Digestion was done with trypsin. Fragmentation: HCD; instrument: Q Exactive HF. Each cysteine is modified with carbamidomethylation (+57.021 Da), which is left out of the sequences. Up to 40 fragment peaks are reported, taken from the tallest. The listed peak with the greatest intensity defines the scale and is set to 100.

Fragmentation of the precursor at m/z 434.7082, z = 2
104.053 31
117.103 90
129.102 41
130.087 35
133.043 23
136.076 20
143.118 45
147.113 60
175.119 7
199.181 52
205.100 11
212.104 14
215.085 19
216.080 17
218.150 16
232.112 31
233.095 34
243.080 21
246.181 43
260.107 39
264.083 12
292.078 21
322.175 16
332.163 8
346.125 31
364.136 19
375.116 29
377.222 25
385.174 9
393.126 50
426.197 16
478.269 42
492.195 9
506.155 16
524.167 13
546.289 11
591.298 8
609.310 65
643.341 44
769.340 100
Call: VCMTMVK
ID confidence: 99%
Modified residues: only the fixed ones
Precursor neutral mass: 867.402 Da
Stretches of unproven order: none
Marked peaks:
769.34	y6
609.31	y5
147.11	y1
393.13	internal CMT
246.18	y2
478.27	y4
129.10	y1-H2O
260.11	b2
130.09	y1-NH3
233.10	internal MT
346.13	internal MTM-H2O
104.05	M immonium
232.11	a2
375.12	internal CMT-H2O
377.22	y3
133.04	C(cam) immonium
292.08	internal CM
364.14	internal MTM
215.09	internal MT-H2O
426.20	precursor-NH3++
524.17	internal CMTM
264.08	internal CM-CO
205.10	internal MT-CO
385.17	y6++
492.20	b4
332.16	internal TMV
591.30	y5-H2O